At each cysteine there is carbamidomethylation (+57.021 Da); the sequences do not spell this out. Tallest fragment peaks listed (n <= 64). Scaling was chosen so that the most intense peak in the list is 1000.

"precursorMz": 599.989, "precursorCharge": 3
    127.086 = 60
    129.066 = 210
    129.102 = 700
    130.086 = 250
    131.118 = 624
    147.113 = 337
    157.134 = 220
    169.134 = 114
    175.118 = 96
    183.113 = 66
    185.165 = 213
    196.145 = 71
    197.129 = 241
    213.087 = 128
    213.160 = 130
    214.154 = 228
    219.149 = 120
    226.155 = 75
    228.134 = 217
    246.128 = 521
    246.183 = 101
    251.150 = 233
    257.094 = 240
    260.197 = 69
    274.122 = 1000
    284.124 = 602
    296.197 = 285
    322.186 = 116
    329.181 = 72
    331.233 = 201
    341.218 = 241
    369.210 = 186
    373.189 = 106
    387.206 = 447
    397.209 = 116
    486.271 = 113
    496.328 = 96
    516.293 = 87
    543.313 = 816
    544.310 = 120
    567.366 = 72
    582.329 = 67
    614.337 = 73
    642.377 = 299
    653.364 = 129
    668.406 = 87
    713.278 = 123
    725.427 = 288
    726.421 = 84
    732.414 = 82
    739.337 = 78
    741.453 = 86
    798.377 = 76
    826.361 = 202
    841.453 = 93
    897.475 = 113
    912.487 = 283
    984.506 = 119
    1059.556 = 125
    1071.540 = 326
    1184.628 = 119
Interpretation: LCLVQLSSGDGTAHLVK
Confidence: 0.99
Other contenders: none
Mods: only the fixed ones | Calculated mass: 1796.9455 Da | Matched intensity: 41% | Source protein: Ribonuclease D (SAMN04488557_0278, A0A1I7MUC3) | Position in protein: 39-55 | Observed mass: 1796.945 Da | Order not shown by the fragments: L1-C2, G9-D10, H14-L15
Peak identities: {"147.113": "y(1)+", "246.183": "y(2)+", "496.328": "y(4)+", "567.366": "y(5)+", "668.406": "y(6)+", "725.427": "y(7)+", "897.475": "y(9)+", "984.506": "y(10)+", "1071.540": "y(11)+", "1184.628": "y(12)+", "274.122": "b(2)+", "387.206": "b(3)+", "486.271": "b(4)+", "614.337": "b(5)+", "129.102": "y(1)-H2O+", "130.086": "y(1)-NH3+", "246.128": "a(2)+", "322.186": "internal-AHL", "329.181": "internal-QLS", "341.218": "internal-LVQ", "373.189": "internal-CLV"}

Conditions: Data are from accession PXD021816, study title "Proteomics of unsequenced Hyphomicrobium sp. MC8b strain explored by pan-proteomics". Derived from Hyphomicrobium sp. MC8b. Recorded for this sample: strain: MC8b; material: cells; medium: mineral minimal medium; time: exponential phase; genome: PRJEB40967. The protease here was trypsin. The instrument was Q Exactive HF.